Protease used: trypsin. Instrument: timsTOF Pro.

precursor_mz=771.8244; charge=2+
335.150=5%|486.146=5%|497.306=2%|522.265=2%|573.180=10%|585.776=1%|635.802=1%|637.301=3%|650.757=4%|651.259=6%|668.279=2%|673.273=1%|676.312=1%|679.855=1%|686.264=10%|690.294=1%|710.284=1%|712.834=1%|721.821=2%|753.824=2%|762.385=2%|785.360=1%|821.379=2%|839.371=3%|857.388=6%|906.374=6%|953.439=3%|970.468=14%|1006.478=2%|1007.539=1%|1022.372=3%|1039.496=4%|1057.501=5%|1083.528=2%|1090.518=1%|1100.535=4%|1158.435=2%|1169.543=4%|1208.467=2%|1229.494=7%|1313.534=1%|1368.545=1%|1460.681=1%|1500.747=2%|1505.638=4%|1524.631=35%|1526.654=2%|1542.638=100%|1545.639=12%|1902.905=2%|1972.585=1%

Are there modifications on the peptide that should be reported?
Yes. Modification list: trioxidation on C11 and carbamidomethylation on C12.

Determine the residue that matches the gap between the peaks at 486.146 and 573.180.
Taking the difference yields 87.034, in agreement with serine (S), residue mass 87.032.

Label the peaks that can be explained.
335.15 y2, 486.15 y3, 522.27 b5, 573.18 y4, 637.30 b6, 650.76 y11(2+), 676.31 b7-H2O, 686.26 y5, 839.37 b8-H2O, 857.39 b8, 970.47 b9, 1039.50 b10-H2O, 1057.50 b10, 1158.44 y9, 1229.49 y10, 1368.55 b12, 1542.64 precursor

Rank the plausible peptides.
{"ELAAHDGYLSC(triox)C(cam)R": "90%"}

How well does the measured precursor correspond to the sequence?
The theoretical m/z is 771.8192, which gives an error of +6.7 ppm.

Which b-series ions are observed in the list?
b5, b6, b8, b9, b10 and b12.